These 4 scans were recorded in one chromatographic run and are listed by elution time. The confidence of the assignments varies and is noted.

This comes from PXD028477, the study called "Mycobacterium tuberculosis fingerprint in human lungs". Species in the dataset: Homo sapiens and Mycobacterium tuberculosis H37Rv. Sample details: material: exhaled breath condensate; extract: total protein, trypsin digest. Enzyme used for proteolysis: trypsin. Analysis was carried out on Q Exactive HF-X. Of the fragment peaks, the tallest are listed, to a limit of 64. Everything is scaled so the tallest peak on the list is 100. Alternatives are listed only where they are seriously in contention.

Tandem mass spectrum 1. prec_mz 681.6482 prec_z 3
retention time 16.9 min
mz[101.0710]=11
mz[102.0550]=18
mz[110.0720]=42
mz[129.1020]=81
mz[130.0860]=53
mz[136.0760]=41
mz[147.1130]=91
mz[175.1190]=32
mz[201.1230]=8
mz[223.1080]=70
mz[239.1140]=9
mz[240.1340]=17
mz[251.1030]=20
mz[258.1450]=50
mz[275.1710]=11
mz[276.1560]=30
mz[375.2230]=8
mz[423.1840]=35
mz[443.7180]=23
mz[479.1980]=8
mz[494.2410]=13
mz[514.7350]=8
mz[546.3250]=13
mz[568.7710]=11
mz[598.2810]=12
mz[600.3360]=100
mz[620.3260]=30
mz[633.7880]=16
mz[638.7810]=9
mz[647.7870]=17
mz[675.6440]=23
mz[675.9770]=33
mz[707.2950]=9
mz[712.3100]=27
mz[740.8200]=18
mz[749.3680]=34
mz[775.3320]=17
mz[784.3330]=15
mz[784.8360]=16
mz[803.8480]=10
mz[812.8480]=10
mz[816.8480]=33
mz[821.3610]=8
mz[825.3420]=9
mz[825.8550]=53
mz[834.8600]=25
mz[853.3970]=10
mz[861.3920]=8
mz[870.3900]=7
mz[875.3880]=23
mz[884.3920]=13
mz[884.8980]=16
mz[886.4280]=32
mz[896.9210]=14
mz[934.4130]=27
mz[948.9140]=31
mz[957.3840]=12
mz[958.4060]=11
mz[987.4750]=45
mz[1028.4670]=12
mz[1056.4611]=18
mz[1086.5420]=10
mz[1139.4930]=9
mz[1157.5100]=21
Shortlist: unassigned

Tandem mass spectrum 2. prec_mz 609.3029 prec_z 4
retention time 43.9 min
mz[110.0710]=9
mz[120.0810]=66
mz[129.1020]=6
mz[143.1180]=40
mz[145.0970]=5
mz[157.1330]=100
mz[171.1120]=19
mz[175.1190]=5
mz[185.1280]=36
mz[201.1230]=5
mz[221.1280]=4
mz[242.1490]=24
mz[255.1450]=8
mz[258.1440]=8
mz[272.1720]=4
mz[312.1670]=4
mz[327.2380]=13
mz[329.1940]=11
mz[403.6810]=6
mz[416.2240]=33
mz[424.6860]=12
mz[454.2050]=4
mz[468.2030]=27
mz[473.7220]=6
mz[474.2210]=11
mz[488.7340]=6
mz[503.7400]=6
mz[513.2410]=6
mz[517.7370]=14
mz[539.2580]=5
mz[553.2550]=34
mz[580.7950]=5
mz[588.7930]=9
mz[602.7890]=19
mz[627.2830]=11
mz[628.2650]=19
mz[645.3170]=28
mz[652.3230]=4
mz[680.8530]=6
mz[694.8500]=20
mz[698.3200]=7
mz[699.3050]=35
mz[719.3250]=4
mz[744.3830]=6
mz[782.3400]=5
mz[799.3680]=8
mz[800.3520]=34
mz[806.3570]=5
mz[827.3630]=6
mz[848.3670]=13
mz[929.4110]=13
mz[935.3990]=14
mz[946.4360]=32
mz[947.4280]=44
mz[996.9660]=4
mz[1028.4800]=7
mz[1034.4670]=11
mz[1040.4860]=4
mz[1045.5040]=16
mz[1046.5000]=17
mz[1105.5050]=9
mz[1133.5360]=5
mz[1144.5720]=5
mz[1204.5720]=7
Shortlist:
  ALGISPFHEHAEVVFTAN[Ammonia-loss]DSGPR [leaning]
Fragment matches: 110.0710 immonium H, 120.0810 immonium F, 143.1180 internal-LG-CO, 157.1330 a(2)+, 171.1120 internal-LG, 175.1190 y(1)+, 185.1280 b(2)+, 201.1230 internal-IS, 242.1490 b(3)+, 255.1450 y(2)-NH3+, 258.1440 internal-GIS, 272.1720 y(2)+, 312.1670 y(3)-NH3+, 329.1940 y(3)+, 416.2240 y(4)+, 474.2210 y(9)++, 513.2410 y(5)-H2O+, 580.7950 b(11)++, 628.2650 y(6)+, 645.3170 b(12)++, 694.8500 b(13)++, 699.3050 y(7)+, 719.3250 internal-PFHEHA, 744.3830 b(14)++, 782.3400 y(8)-H2O+, 800.3520 y(8)+, 929.4110 y(9)-H2O+, 947.4280 y(9)+, 996.9660 y(18)++, 1028.4800 y(10)-H2O+, 1040.4860 y(19)++, 1046.5000 y(10)+

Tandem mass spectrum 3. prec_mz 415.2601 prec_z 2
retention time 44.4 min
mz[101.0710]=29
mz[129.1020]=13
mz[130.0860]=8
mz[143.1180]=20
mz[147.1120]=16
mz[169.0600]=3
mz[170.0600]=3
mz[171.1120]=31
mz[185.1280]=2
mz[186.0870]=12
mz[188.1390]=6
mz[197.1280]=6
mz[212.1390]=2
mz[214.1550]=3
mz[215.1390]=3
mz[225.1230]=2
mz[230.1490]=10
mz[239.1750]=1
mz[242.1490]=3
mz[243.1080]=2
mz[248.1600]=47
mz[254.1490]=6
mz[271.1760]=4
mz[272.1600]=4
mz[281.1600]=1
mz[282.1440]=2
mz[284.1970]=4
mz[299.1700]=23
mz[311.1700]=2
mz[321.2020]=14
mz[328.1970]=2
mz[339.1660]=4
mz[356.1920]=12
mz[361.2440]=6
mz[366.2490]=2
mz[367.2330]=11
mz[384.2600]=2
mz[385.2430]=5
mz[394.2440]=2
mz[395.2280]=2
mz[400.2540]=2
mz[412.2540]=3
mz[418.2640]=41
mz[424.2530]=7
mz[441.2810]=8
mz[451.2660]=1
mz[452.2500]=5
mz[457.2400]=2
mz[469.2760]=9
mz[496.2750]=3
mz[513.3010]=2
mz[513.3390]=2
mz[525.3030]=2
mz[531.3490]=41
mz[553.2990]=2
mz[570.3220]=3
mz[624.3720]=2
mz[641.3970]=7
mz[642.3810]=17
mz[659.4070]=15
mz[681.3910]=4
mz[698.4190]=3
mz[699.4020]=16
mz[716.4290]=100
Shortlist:
  LGQLGITK [confident]
Order not shown by the fragments: none
Fragment matches: 101.0710 immonium Q, 129.1020 y(1)-H2O+, 130.0860 y(1)-NH3+, 143.1180 a(2)+, 147.1120 y(1)+, 171.1120 b(2)+, 186.0870 internal-GQ, 197.1280 internal-IT-H2O, 214.1550 internal-QL-CO, 215.1390 internal-IT, 230.1490 y(2)-H2O+, 242.1490 internal-QL, 248.1600 y(2)+, 254.1490 internal-GIT-H2O, 271.1760 a(3)+, 272.1600 internal-GIT, 281.1600 b(3)-H2O+, 282.1440 b(3)-NH3+, 284.1970 internal-LGI, 299.1700 b(3)+, 321.2020 y(6)-H2O++, 356.1920 internal-GQLG, 361.2440 y(3)+, 384.2600 a(4)+, 385.2430 internal-LGIT, 394.2440 b(4)-H2O+, 395.2280 b(4)-NH3+, 400.2540 y(4)-H2O+, 412.2540 b(4)+, 418.2640 y(4)+, 441.2810 a(5)+, 451.2660 b(5)-H2O+, 452.2500 b(5)-NH3+, 469.2760 b(5)+, 513.3390 y(5)-H2O+, 531.3490 y(5)+, 641.3970 y(6)-H2O+, 642.3810 y(6)-NH3+, 659.4070 y(6)+, 698.4190 y(7)-H2O+, 699.4020 y(7)-NH3+, 716.4290 y(7)+

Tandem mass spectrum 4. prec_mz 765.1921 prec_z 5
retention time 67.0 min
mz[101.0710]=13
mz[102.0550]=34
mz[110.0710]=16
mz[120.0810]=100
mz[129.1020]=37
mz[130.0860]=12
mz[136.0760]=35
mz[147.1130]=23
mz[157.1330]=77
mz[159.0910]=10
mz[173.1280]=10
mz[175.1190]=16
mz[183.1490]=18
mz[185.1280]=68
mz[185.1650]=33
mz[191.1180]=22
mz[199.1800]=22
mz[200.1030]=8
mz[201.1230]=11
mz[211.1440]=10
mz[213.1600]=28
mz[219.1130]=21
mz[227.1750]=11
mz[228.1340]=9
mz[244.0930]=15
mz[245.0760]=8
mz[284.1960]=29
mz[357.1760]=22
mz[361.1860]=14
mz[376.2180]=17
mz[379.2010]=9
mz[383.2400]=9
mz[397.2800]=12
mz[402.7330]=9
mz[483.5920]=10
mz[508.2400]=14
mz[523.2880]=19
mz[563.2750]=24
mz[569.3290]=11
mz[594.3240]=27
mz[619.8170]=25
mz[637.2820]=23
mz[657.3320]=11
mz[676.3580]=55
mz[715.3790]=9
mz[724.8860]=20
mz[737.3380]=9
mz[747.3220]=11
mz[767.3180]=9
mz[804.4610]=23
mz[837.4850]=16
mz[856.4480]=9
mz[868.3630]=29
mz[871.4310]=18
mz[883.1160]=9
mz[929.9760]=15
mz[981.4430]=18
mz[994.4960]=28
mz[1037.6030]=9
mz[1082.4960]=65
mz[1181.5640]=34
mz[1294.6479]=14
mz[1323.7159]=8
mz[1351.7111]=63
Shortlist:
  SGNTFRPEVHLLPPPSEELALNELVTLTC[Glutathione]LAR [tentative]
Fragment matches: 102.0550 immonium E, 110.0710 immonium H, 120.0810 immonium F, 175.1190 y(1)+, 357.1760 internal-LNE, 483.5920 b(13)+++, 508.2400 internal-PPPSE, 563.2750 b(10)++, 619.8170 b(11)++, 637.2820 internal-PPPSEE, 676.3580 b(12)++, 724.8860 b(13)++, 767.3180 y(4)+, 856.4480 b(16)-H2O++, 868.3630 y(5)+, 929.9760 b(17)++, 981.4430 y(6)+, 994.4960 b(18)++, 1082.4960 y(7)+, 1181.5640 y(8)+, 1294.6479 y(9)+, 1323.7159 a(12)+, 1351.7111 b(12)+